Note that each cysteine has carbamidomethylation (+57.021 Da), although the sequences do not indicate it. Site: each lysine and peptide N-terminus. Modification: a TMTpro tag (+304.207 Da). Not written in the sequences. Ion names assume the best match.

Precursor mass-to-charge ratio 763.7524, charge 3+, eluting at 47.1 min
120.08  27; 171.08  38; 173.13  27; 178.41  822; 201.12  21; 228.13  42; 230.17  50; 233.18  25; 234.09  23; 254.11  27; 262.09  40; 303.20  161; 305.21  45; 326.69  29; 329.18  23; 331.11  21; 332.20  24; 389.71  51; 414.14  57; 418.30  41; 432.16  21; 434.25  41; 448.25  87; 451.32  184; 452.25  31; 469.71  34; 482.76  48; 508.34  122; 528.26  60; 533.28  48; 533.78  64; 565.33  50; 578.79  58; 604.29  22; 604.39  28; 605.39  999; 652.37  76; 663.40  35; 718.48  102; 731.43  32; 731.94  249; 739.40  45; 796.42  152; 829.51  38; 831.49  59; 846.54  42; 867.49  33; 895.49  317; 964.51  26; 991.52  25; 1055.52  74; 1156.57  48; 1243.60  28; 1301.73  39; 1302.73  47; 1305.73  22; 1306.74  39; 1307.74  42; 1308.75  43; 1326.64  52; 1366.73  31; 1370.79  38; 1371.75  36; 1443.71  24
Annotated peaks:
mz,ion
451.32,y_1 +K
508.34,y_2 +G
605.39,y_3 +P
303.20,y_3(2+)
718.48,y_4 +L
846.54,y_5 +Q
452.25,b_1 +M(ox)
565.33,b_2 +L
652.37,b_3 +S
739.40,b_4 +S
796.42,b_5 +G
895.49,b_6 +V
1055.52,b_7 +C
1156.57,b_8 +T
1243.60,b_9 +S
1443.71,b_11 +TV
829.51,y_5-NH3
831.49,b_6-CH4SO
991.52,b_7-CH4SO
1326.64,b_10-H2O
867.49,a_6
173.13,int. LS-CO
201.12,int. LS
228.13,int. VQ
234.09,int. CT-CO
262.09,int. CT
329.18,int. TVQ
305.21,tag ion
Peptide: M(ox)LSSGVCTSTVQLPGK
Match probability: 99%
Other possibilities: -
Mods: oxidation on M1
Calculated mass: 2288.2365 Da
Precursor error: -0.5 ppm
Intensity explained: 55%
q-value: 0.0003
Neutral mass: 2288.235 Da
Order not shown by the fragments: T10-V11

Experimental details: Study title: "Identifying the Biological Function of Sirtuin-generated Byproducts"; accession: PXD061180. In terms of species, the sample is from Homo sapiens. Digest: trypsin. Mass spectrometer Orbitrap Fusion Lumos, fragmentation HCD.